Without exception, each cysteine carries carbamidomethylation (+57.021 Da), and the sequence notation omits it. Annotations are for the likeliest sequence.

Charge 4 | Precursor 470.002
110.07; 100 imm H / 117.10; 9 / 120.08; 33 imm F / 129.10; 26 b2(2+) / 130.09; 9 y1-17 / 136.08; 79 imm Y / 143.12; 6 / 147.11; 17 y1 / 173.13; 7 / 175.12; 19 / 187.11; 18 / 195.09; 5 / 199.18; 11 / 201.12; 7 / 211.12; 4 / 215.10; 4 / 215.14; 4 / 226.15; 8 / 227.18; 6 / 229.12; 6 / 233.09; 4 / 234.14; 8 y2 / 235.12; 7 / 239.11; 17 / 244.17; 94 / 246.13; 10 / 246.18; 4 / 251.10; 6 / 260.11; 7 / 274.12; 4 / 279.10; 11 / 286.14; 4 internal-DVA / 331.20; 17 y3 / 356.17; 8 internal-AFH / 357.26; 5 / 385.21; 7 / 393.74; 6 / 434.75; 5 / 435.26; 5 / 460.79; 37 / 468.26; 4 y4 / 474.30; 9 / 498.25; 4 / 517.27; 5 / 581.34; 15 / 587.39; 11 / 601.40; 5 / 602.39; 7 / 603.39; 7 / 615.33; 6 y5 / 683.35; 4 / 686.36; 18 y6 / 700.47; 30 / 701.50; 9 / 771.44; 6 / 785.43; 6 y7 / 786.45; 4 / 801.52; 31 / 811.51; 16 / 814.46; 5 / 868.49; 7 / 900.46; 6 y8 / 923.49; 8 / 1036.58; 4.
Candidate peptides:
1. KKLDESIYDVAFHPSK	90%
Chemical formula: C86H133N21O26; Monoisotopic mass: 1875.9731 Da; Share of listed intensity explained: 39%; Cleavages seen: 9 of 15; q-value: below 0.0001; Protein match: Striatin-3 (Strn3, Q9ERG2); Location: 765-780; Measured neutral mass: 1875.979 Da; Stretches of unproven order: L3-Y8

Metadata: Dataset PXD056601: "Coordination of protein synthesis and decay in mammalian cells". The sample was prepared from Mus musculus. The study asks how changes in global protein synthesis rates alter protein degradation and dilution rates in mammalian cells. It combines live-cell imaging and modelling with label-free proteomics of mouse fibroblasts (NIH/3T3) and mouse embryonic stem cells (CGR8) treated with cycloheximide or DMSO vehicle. Protease: trypsin. These are HCD spectra acquired on Orbitrap Exploris 480.